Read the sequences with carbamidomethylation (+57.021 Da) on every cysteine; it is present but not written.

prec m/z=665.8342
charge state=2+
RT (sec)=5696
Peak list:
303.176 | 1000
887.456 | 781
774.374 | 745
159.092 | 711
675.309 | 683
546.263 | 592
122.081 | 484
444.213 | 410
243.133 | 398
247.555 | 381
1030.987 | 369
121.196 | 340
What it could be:
1. GGSELLVEAGDQR [0.90]
Formula: C54H91N17O22 | Monoisotopic mass: 1329.6525 Da | Mass error: +1.0 ppm | Share of listed intensity explained: 67% | Protein's organism: Physcomitrium patens | Neutral mass: 1329.654 Da | Order taken from the database: G1-L5, A9-D11, Q12-R13
Interpreted peaks:
int EL: 243.13
y2: 303.18
b5: 444.21
y5: 546.26
y6: 675.31
y7: 774.37
y8: 887.46

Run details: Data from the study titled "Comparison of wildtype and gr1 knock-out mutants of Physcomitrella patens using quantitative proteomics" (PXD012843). Organism of origin: Physcomitrium patens. Recorded for this sample: material: protonema; treatment: low light; mixed genotypes: wild type background (plastid roGFP2 sensor line) and gr1 knockout. Proteolysis was carried out with trypsin. MS/MS on Q Exactive, fragmentation by HCD.